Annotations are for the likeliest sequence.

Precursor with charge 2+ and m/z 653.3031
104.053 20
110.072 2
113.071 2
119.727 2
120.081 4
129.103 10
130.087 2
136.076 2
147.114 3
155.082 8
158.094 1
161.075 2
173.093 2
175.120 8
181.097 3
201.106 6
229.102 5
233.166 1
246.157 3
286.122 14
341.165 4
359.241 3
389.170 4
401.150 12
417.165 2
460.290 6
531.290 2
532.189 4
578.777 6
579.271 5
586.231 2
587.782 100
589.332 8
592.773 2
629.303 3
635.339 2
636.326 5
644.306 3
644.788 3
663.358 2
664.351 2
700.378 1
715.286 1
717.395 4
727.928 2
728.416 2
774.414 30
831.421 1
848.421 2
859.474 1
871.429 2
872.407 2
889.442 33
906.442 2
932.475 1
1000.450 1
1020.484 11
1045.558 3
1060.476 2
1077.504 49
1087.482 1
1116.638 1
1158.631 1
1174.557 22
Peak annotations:
| m/z | ion |
|---|---|
| 104.05 | immonium M |
| 155.08 | int(PG) |
| 158.09 | y1-NH3 |
| 175.12 | y1 |
| 201.11 | a2 |
| 229.10 | b2 |
| 246.16 | y2 |
| 286.12 | b3 |
| 359.24 | y3 |
| 389.17 | a4 |
| 401.15 | int(PGMD) |
| 417.17 | b4 |
| 460.29 | y4 |
| 532.19 | b5 |
| 578.78 | y11-H2O²⁺ |
| 579.27 | y11-NH3²⁺ |
| 586.23 | int(PGMDGQ) |
| 587.78 | y11²⁺ |
| 589.33 | y5 |
| 644.79 | prec-NH3²⁺ |
| 717.40 | y6 |
| 774.41 | y7 |
| 871.43 | y8-H2O |
| 872.41 | y8-NH3 |
| 889.44 | y8 |
| 1020.48 | y9 |
| 1060.48 | y10-NH3 |
| 1077.50 | y10 |
| 1174.56 | y11 |
Candidates:
#1 MPGMDGQETLAR (0.99)
Mods: none
Molecular formula: C52H88N16O19S2
Precursor error: +4.9 ppm
Intensity explained: 82%
Cleavages seen: 11 of 11
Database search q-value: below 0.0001
Neutral mass: 1304.592 Da

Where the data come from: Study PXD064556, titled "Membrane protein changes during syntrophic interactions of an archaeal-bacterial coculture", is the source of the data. Species listed for the study: Nitratidesulfovibrio vulgaris str. Hildenborough and Methanococcus maripaludis S2. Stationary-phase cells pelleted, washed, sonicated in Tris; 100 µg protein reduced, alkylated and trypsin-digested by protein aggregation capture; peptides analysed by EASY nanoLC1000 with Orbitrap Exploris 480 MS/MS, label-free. Experimental condition: material: whole cells; medium: CCMA medium, anaerobic, 37 °C; time: stationary phase. The enzyme used for digestion was trypsin. The peptide ions were fragmented by HCD; the mass spectrometer was Orbitrap Exploris 480.